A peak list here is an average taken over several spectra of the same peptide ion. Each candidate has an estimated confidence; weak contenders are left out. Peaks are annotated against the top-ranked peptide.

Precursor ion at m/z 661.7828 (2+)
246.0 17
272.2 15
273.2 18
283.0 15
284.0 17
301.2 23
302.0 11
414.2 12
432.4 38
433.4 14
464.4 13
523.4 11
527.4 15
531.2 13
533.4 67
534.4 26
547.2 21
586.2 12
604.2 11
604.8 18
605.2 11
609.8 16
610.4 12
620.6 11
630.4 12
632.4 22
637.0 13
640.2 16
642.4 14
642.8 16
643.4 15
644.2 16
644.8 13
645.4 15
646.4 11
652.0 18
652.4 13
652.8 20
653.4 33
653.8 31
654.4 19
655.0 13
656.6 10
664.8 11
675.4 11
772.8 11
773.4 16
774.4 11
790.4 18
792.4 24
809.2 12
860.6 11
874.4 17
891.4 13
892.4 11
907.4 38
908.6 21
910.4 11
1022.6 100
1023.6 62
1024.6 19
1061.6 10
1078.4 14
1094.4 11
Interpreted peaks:
y8: 1022.6
y4: 533.4
y8 isotope: 1023.6
y3: 432.4
y7: 907.4
y4 isotope: 534.4
y6: 792.4
b2: 301.2
y5: 632.4
y7 isotope: 908.6
prec-H2O 2+: 652.8
y9 2+: 604.8
b6: 790.4
a2: 273.2
b7-NH3: 874.4
b6-NH3: 773.4
y3 isotope: 433.4
b7: 891.4
b4: 531.2
y3-H2O: 414.2
Candidates, best first:
* NWDDC(cam)VTWAR	very strong, 99%
Mods: carbamidomethylation on C5
Intensity explained: 48%
Residues whose order the peaks leave open: W8-R10

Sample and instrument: The sample analysed here came from Danio rerio. Ion dissociation was performed by CID. Fragment m/z values are accurate only to about 0.5.